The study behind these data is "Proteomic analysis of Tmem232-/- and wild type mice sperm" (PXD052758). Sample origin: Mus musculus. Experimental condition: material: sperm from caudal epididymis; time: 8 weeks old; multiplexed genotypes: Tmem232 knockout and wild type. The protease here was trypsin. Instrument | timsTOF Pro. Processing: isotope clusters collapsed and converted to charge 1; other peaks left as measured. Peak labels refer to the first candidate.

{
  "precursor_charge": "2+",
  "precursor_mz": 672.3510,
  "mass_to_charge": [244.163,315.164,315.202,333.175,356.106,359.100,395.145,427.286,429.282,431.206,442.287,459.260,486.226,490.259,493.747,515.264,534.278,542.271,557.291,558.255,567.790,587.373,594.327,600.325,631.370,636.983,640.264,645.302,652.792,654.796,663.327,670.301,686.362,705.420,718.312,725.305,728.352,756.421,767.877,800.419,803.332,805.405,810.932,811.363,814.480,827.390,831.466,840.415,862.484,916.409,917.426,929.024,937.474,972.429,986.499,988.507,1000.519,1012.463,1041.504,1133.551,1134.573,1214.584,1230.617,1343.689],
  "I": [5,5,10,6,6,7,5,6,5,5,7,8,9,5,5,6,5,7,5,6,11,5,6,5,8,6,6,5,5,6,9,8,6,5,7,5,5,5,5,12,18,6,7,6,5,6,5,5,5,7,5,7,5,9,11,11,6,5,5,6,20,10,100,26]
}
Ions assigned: 244.163: y2+ +PK, 315.202: y3+ +A, 686.362: y6+ +EEI, 800.419: y7+ +N, 986.499: y8+ +W, 493.747: y8++, 1133.551: y9+ +F, 1230.617: y10+ +P, 916.409: b7+, 1012.463: b8-NH3+, 1343.689: p+, 431.206: int PFW, 803.332: int PFWNEE
Ranking:
1. LPFWNEEIAPK	99%
Formula: C65H94N14O17; Bond coverage: 8 of 10; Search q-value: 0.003; Protein match: Phosphoglycerate mutase 2 (Pgam2, O70250); Position in protein: 164-174; Order not fixed by the main ion series: P10-K11